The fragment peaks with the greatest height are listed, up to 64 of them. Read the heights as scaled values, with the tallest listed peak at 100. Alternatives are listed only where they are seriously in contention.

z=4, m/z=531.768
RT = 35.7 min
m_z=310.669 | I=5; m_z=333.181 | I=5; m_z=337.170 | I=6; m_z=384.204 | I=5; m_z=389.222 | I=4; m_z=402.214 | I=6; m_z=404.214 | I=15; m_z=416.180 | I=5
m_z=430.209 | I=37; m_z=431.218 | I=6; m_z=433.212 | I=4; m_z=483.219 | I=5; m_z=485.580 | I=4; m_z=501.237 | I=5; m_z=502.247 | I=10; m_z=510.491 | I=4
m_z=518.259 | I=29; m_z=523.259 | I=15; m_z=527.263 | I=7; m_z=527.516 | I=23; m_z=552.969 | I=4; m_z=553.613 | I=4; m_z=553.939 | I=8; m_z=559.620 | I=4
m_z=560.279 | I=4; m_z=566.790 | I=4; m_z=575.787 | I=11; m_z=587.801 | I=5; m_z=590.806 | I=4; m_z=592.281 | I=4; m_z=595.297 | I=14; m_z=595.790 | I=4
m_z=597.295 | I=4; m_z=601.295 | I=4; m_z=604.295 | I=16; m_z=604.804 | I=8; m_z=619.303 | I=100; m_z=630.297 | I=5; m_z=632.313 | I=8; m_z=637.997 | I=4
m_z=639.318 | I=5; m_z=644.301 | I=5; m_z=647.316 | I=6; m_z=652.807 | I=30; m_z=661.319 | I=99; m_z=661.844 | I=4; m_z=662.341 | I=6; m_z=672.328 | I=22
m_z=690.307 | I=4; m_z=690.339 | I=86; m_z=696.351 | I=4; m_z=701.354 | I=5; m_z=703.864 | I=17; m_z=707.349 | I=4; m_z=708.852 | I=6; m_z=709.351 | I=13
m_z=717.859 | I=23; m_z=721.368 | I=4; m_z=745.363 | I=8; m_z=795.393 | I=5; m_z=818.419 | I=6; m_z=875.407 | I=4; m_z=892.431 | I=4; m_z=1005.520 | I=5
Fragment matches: 333.18 y3 +EGK | 404.21 y4 +A | 518.26 y5 +N | 619.30 y6 +T | 690.34 y7 +A | 402.21 y8^2+ +I | 430.21 b3 +KWD | 527.26 b4 +P | 818.42 b6 +YK | 502.25 b8^2+ +QG | 575.79 b9^2+ +F | 604.30 b10^2+ +G | 661.32 b11^2+ +N | 717.86 b12^2+ +I | 501.24 y5-17 | 601.30 y6-18 | 672.33 y7-18 | 566.79 b9-18^2+ | 595.30 b10-18^2+ | 595.79 b10-17^2+ | 652.81 b11-17^2+ | 708.85 b12-18^2+ | 709.35 b12-17^2+ | 795.39 b14-17^2+ | 527.52 prec-17^4+ | 416.18 int(TNAE) | 721.37 int(PYKQGF)
Rank 1: KWDPYKQGFGNIATNAEGK
Confidence in the match: 0.99
Close rivals: none
Formula: C96H142N26O29 | Monoisotopic mass: 2123.0436 Da | Share of listed intensity explained: 74% | Bonds covered: 12 of 18 | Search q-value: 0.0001 | Protein: Fibrinogen beta chain (FGB, P02676) | Location: 272-290 | Protein's organism: Bos taurus | Observed mass: 2123.043 Da | Residues whose order the peaks leave open: K1-D3, Y5-K6, Q7-G8, E17-K19

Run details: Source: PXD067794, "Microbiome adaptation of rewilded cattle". The sample was obtained from Bos taurus. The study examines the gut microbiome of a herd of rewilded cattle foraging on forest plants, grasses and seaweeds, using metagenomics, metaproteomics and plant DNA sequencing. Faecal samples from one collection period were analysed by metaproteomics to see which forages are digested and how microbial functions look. Conditions of this sample: material: feces; setting: rewilded free-ranging herd, forest and coastal foraging; extract: microbial cell protein, in-gel tryptic digest. Protease for the digest: trypsin. Spectra were acquired on timsTOF Pro.